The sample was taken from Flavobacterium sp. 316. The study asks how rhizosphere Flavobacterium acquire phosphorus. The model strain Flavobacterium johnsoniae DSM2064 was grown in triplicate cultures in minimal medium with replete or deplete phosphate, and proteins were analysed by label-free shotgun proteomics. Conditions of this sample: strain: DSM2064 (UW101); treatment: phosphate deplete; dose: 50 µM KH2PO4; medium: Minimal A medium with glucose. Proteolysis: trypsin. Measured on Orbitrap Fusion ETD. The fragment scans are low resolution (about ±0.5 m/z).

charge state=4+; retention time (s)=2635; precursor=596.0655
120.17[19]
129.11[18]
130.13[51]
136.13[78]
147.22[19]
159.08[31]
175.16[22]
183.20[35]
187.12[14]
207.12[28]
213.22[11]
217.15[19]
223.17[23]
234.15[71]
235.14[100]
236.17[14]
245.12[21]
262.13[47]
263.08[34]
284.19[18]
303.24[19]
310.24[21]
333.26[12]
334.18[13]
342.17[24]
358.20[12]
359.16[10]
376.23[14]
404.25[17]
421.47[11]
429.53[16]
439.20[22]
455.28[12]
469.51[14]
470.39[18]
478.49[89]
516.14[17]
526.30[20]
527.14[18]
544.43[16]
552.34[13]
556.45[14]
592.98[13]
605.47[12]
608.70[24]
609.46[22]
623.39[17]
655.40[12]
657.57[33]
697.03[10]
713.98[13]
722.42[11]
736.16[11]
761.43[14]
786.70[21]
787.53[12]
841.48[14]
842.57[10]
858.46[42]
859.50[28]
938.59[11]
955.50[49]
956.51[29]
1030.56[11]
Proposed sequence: NFNPAIHHVWPIPPDEIAVSK
Chance of being right: 99%
Theoretical neutral mass: 2380.2328 Da
Mass error: +0.0 ppm
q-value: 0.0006
Observed mass: 2380.233 Da
Order not fixed by the main ion series: N1-F2, P4-V9, W10-P11, D15-I17
Fragment ions:
* 120.17 = immonium F
* 129.11 = y(1)-H2O
* 130.13 = y(1)-NH3
* 147.22 = y(1)
* 159.08 = immonium W
* 217.15 = y(2)-NH3
* 234.15 = y(2)
* 245.12 = b(2)-NH3
* 262.13 = b(2)
* 333.26 = y(3)
* 358.20 = b(3)-H2O
* 376.23 = b(3)
* 404.25 = y(4)
* 478.49 = y(9)++
* 657.57 = b(11)++
* 713.98 = b(12)++
* 761.43 = y(7)
* 841.48 = y(8)-NH3
* 842.57 = y(8)-NH3 13C
* 858.46 = y(8)
* 859.50 = y(8) 13C
* 955.50 = y(9)
* 956.51 = y(9) 13C
* 1030.56 = b(9)